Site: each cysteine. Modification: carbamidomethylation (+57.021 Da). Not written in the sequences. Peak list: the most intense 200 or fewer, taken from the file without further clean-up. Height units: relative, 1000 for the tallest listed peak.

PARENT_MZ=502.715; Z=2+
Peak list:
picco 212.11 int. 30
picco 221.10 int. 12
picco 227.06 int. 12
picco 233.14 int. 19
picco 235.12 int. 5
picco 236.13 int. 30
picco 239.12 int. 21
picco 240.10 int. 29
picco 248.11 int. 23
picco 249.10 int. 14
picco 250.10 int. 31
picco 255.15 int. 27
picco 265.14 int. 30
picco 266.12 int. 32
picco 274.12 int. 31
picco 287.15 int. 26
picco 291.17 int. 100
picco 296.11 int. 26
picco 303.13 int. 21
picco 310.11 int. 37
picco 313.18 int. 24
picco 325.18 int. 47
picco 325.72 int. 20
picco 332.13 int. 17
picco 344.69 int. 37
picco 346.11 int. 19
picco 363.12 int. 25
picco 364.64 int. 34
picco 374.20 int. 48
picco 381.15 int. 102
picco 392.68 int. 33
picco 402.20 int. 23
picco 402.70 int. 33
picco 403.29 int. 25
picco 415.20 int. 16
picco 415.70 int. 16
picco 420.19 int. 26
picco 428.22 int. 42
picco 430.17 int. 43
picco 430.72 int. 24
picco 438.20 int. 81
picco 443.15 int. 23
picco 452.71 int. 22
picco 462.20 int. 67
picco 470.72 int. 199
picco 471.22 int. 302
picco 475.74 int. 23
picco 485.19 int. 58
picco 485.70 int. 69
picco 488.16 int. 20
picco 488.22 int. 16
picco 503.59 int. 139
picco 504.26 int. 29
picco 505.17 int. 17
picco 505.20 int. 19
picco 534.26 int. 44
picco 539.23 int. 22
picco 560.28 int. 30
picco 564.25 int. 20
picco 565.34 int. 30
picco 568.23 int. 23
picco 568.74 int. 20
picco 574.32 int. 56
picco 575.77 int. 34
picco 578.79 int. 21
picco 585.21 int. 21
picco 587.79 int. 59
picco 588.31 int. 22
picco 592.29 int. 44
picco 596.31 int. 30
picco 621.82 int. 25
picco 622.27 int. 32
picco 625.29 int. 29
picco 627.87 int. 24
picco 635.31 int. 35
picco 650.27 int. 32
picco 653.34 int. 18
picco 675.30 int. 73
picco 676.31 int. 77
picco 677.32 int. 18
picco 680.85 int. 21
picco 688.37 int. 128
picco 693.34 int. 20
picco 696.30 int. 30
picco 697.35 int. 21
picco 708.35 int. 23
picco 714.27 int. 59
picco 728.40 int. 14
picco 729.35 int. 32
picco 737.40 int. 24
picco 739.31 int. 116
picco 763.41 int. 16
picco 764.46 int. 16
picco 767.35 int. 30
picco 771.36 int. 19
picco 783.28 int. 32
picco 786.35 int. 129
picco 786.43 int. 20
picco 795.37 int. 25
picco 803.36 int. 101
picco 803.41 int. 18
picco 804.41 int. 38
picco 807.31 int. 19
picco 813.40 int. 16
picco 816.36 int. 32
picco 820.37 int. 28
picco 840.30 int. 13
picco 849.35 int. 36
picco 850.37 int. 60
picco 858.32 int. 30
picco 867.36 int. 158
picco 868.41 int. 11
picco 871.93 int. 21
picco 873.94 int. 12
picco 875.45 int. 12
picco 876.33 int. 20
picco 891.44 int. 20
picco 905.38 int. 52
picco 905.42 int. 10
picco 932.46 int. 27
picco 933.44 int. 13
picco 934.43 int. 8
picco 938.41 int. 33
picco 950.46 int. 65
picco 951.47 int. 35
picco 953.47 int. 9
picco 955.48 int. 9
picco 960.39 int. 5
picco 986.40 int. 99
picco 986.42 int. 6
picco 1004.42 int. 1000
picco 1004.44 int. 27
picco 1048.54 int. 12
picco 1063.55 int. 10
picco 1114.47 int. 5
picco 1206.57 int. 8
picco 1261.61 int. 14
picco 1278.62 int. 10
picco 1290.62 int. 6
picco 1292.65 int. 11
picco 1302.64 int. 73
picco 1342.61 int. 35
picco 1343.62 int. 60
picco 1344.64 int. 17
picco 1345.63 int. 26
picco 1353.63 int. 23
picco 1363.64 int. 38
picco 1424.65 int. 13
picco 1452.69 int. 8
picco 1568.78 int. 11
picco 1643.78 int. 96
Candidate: HQDWM[+15.9949]SGK
Reliability: 0.80
Alternatives: none of these 0.20
Assigned peaks: y3+ = 291.17, y4+ = 438.20, y6+ = 739.31, y7+ = 867.36, b2+ = 266.12, b3+ = 381.15, b5+ = 714.27, b7+ = 858.32, y4-CH4SO+ = 374.20, y4-H2O+ = 420.19, y6-CH4SO+ = 675.30, y7-CH4SO+ = 803.36, y7-H2O+ = 849.35, b2-H2O+ = 248.11, b2-NH3+ = 249.10, b5-CH4SO+ = 650.27, b6-H2O+ = 783.28, b7-H2O+ = 840.30, p-CH4SO++ = 470.72, p+ = 1004.42

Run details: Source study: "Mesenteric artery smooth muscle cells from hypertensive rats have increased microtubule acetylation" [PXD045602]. Species sampled: Rattus norvegicus. Sample conditions: material: mesenteric artery; extract: anti-acetylated tubulin immunoprecipitation, trypsin and Glu-C digest. The protease here was trypsin. Note that the instrument was timsTOF Pro. Peaks come from MaxQuant's processed lists, in which most multiply charged fragments are given as 1+.